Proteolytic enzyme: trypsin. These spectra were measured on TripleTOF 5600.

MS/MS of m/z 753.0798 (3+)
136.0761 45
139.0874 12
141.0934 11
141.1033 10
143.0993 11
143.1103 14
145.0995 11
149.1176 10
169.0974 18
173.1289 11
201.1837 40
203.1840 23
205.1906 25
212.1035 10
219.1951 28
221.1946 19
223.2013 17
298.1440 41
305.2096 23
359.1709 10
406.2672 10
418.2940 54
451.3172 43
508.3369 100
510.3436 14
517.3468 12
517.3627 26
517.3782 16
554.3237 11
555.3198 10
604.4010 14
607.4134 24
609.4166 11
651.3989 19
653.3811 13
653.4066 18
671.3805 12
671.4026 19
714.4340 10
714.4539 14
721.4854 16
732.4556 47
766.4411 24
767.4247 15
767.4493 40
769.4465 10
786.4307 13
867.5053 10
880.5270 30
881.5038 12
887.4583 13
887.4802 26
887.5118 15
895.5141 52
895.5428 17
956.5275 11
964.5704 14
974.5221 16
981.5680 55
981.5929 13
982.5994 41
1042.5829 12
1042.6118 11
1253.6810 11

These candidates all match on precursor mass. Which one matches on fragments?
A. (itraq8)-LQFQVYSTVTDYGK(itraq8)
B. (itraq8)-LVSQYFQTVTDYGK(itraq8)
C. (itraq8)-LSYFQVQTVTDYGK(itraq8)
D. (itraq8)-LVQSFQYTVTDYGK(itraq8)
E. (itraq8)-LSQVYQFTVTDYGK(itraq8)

B, namely (itraq8)-LVSQYFQTVTDYGK(itraq8).

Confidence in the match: 0.99
Annotation: y1 at 451.3172 | y2 at 508.3369 | y3 at 671.4026 | y4 at 786.4307 | y5 at 887.4802 | b1 at 418.2940 | b2 at 517.3627 | b3 at 604.4010 | b4 at 732.4556 | b5 at 895.5141 | b6 at 1042.5829 | b4-H2O at 714.4539 | b8-H2O at 1253.6810 | immonium Y at 136.0761 | whole tag at 305.2096